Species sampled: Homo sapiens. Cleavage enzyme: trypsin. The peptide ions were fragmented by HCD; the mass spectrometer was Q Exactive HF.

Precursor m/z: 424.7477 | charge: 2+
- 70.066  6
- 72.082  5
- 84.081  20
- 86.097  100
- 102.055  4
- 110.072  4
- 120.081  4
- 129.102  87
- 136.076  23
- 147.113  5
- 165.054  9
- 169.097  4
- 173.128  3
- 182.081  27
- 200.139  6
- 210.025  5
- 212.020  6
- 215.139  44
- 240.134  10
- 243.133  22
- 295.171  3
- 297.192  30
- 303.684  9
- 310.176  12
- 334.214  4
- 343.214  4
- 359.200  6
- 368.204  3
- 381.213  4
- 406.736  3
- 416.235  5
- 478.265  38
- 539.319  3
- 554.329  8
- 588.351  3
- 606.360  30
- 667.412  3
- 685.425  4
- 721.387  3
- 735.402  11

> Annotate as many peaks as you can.
- 70.066: immonium P
- 84.081: immonium K-NH3
- 86.097: immonium L/I
- 102.055: immonium E
- 136.076: immonium Y
- 169.097: PA internal
- 182.081: y1
- 200.139: AK internal
- 215.139: a2
- 243.133: b2
- 295.171: y5-NH3 2+
- 297.192: KPA internal
- 303.684: y5 2+
- 310.176: y2
- 334.214: b6 2+
- 359.200: y6-H2O 2+
- 368.204: y6 2+
- 381.213: y3
- 416.235: p-NH3 2+
- 478.265: y4
- 539.319: b5
- 606.360: y5
- 667.412: b6
- 735.402: y6

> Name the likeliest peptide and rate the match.
LEKPAKY 99%

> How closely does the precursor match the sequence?
Calc. m/z 424.7475, error +0.6 ppm.